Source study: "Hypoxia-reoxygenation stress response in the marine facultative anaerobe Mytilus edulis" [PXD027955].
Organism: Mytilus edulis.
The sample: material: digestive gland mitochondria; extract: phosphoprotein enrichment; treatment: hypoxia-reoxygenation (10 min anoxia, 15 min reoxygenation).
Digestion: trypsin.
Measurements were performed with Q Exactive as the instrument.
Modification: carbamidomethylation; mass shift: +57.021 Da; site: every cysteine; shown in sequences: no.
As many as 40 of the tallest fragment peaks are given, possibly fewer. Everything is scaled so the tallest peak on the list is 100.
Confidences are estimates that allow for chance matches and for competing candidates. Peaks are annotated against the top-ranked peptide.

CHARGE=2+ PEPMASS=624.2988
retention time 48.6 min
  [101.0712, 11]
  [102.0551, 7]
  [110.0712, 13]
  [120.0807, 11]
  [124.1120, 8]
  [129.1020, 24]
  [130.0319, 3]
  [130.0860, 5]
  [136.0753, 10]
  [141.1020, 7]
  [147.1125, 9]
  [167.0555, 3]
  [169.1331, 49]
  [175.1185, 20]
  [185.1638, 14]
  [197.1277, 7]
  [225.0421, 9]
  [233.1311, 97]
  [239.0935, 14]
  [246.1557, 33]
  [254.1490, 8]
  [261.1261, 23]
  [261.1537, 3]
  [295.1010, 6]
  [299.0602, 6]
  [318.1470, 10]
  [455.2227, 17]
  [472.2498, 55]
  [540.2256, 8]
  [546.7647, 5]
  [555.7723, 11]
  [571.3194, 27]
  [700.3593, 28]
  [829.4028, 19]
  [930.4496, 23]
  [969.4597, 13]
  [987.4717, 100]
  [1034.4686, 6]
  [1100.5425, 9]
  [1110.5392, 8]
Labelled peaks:
- 987.4717: y9
- 233.1311: a2
- 472.2498: y4
- 246.1557: y2
- 700.3593: y6
- 571.3194: y5
- 261.1261: b2
- 930.4496: y8
- 175.1185: y1
- 829.4028: y7
- 455.2227: y4-NH3
- 969.4597: y9-H2O
- 318.1470: b3
- 254.1490: b3-CH4SO
- 102.0551: imm. E
- 197.1277: b2-CH4SO
Hits:
1. M(ox)IGTEEVPEAR (near certain)
Precursor error: -2.6 ppm
Intensity explained: 66%
Cleavages seen: 8 of 10
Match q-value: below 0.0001
Protein match: DAB2 (MEDL_3082, A0A8S3PY17)
Observed mass: 1246.583 Da
Order not fixed by the main ion series: M1-I2, P8-E9